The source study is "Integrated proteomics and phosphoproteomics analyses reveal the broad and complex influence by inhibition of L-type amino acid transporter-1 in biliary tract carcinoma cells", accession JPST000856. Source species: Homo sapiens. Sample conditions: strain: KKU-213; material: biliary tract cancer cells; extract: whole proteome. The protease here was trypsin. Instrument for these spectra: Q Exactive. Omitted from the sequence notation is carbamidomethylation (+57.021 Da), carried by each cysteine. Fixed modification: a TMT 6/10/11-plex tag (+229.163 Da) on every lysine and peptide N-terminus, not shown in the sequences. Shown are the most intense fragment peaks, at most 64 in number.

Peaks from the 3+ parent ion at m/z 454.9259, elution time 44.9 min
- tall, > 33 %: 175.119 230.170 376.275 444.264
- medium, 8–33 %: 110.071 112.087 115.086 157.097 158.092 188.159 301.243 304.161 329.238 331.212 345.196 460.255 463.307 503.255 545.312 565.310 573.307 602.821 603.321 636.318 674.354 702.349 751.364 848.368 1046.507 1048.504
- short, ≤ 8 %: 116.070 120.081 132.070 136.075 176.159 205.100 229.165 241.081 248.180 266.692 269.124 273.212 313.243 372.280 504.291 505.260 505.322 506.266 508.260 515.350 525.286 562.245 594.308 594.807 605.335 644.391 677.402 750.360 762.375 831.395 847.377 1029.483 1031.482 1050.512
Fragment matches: whole tag at 230.170 | y_1 at 376.275 | b_2 at 444.264 | b_3 at 573.307 | y_3 2+ at 331.212 | b_4 at 702.349 | a_3 at 545.312 | a_4 at 674.354 | b_1 at 329.238 | y_5 2+ at 460.255 | imm R-NH3 at 112.087 | a_1 at 301.243 | y_2 2+ at 266.692 | y_2-NH3 at 515.350 | y_3-NH3 at 644.391 | b_5 at 831.395
Proposed peptide: VDEEERK, 99%
Modifications: only the fixed ones
Chemical formula: C52[13C]8H101N13[15N]2O20
Theoretical neutral mass: 1361.7556 Da
Precursor mass error: +0.2 ppm
Share of listed intensity explained: 45%
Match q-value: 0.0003
Protein: Poly(A)-specific ribonuclease PARN (PARN, O95453)
Protein's organism: Homo sapiens
Precursor neutral mass: 1361.756 Da
Order not shown by the fragments: none